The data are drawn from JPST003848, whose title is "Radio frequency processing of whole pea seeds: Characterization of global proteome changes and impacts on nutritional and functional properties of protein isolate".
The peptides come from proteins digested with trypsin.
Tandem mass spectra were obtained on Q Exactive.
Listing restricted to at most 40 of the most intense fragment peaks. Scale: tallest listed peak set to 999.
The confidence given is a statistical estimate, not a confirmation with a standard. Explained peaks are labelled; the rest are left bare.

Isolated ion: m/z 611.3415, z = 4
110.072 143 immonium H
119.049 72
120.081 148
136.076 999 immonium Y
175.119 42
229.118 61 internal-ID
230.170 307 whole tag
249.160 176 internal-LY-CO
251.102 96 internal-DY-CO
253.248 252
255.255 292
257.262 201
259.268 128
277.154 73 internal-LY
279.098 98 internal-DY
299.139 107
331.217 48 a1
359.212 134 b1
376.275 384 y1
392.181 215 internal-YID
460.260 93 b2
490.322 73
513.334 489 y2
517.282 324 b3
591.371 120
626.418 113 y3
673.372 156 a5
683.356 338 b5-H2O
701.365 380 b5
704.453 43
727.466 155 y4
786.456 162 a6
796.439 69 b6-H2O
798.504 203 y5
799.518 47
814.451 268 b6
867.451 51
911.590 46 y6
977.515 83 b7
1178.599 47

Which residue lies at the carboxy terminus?
K, lysine.

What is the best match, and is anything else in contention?
(+229.16)-ETGPSLYYIDYIATLHK(+229.16)
Confidence: confident

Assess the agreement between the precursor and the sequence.
By calculation the m/z is 611.3385, which means an error of +4.9 ppm.